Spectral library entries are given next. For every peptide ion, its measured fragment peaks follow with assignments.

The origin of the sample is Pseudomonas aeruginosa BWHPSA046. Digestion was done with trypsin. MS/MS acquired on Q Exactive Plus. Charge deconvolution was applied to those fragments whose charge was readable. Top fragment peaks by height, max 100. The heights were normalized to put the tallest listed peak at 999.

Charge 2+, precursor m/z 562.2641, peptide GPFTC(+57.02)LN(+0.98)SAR
<pre>
	84.045(96)
	84.081(151)
	86.097(824) = immonium L/I
	87.056(170)
	88.040(127)
	91.058(130)
	93.982(28)
	101.071(101)
	102.055(90)
	110.071(423)
	111.024(25)
	112.087(47) = immonium R-NH3
	120.081(442) = immonium F
	127.087(867) = a2
	129.102(149)
	130.065(59)
	130.086(85)
	136.076(528)
	141.065(29)
	143.117(61)
	147.112(102)
	149.045(35)
	155.081(999) = b2
	158.092(33) = y1-NH3
	159.092(50)
	167.055(134)
	171.077(34)
	175.119(447) = y1
	183.111(52)
	185.128(42)
	185.164(56)
	187.143(246)
	198.087(194)
	199.071(81)
	209.103(56)
	213.159(33)
	215.138(109)
	216.097(87)
	217.133(77)
	221.092(35)
	221.128(33) = internal-FT-CO
	226.081(47)
	234.526(29)
	244.093(49)
	246.156(350) = y2
	249.123(43) = internal-FT
	274.155(88) = a3
	284.140(42) = b3-H2O
	301.177(30)
	302.149(130) = b3
	316.130(34)
	320.159(56)
	328.164(54)
	333.187(742) = y3
	359.029(86)
	361.151(33)
	385.187(72) = b4-H2O
	403.197(59) = b4
	413.224(39)
	418.204(61)
	418.993(58)
	431.190(82) = y4-NH3
	448.214(405) = y4
	460.286(68)
	475.004(281)
	493.015(39)
	533.749(40) = y9^2
	536.245(56)
	544.256(96)
	544.342(40)
	553.253(41) = p-H2O^2
	560.280(65)
	575.313(100)
	595.291(46)
	616.374(132)
	621.297(38)
	623.022(35)
	628.332(89)
	646.349(177)
	692.339(135)
	717.424(377)
	721.326(585) = y6
	725.360(89)
	741.420(44)
	759.439(45)
	804.358(61) = y7-H2O
	805.418(71)
	822.235(26)
	822.376(984) = y7
	863.463(41)
	880.481(300)
	892.920(69)
	908.528(139)
	909.516(90)
	925.438(89)
	969.449(531) = y8
	970.438(173)
	1019.519(41)
	1048.484(131) = y9-H2O
</pre>
Match confidence: firm